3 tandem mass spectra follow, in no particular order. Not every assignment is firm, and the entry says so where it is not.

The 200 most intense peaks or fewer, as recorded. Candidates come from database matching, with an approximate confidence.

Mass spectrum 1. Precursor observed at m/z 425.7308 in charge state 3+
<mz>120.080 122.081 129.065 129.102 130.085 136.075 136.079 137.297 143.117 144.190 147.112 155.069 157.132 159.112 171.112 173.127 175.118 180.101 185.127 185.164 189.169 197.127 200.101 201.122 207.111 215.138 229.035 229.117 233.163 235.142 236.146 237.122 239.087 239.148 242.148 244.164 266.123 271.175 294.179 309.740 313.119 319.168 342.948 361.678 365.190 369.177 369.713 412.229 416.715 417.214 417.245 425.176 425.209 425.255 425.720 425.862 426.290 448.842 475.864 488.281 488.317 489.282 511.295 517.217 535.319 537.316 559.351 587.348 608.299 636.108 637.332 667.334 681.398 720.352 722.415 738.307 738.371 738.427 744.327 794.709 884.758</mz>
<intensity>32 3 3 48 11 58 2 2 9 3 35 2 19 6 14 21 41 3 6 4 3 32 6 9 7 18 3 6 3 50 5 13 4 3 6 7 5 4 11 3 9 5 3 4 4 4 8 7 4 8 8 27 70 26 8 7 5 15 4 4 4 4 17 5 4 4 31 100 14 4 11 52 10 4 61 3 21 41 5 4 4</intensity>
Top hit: none found

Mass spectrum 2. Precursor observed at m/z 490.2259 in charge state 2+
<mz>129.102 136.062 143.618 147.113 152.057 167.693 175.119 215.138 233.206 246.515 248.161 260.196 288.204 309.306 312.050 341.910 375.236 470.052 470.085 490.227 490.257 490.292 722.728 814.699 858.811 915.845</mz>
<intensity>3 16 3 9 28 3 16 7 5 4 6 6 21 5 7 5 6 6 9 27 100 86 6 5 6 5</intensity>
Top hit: none found

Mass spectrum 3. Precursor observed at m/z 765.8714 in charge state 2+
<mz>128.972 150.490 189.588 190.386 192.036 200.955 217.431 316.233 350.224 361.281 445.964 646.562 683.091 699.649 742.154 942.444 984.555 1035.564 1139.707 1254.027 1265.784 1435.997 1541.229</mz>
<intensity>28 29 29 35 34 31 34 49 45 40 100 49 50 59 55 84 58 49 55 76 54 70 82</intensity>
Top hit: no peptide assigned

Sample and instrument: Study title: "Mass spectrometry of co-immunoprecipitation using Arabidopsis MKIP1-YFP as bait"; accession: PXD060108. The sample was prepared from Arabidopsis thaliana. Proteolytic enzyme: trypsin. The measurements were made on Q Exactive. Multiply charged fragments may be listed at their singly charged m/z, since the data were charge-deconvoluted.